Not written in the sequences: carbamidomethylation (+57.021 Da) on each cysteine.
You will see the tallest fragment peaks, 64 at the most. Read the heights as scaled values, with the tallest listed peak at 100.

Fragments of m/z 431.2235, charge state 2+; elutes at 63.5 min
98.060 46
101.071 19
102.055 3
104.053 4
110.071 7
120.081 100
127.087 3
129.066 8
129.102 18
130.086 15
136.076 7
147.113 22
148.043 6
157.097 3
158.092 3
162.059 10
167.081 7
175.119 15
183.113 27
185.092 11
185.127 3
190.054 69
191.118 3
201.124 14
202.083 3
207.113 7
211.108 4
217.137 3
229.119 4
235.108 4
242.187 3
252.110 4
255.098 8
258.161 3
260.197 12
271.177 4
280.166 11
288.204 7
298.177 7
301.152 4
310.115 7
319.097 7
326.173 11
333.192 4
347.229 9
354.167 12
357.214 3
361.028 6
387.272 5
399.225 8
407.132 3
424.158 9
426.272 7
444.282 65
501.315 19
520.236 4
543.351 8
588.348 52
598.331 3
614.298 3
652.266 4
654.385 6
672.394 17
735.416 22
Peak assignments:
147.113: y1+ +K
260.197: y2+ +L
347.229: y3+ +S
444.282: y4+ +P
543.351: y5+ +V
672.394: y6+ +E
190.054: b1+ +(ac)-M(ox)
319.097: b2+ +E
129.102: y1-H2O+
130.086: y1-NH3+
242.187: y2-H2O+
426.272: y4-H2O+
654.385: y6-H2O+
255.098: b2-CH4SO+
354.167: b3-CH4SO+
162.059: a1+
399.225: prec-CH4SO++
280.166: int. PSL-H2O
298.177: int. PSL
326.173: int. EVP
102.055: imm. E
104.053: imm. M
Likeliest peptide: (ac)-M(ox)EVPSLK
Conf.: 99%
Modifications: acetylation on the N-terminus and oxidation on M1
Calculated mass: 860.4314 Da
Matched intensity: 41%
Backbone bonds with an ion: 6 of 6
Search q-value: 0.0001
Order not fixed by the main ion series: none

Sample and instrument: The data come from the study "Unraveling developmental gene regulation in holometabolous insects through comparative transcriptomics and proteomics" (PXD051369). The sample was obtained from Bombyx mori. Recorded for this sample: material: whole animal; time: egg, freshly laid (white); stage: egg. Protease used: trypsin. Recorded with HCD fragmentation (instrument: Orbitrap Exploris 480).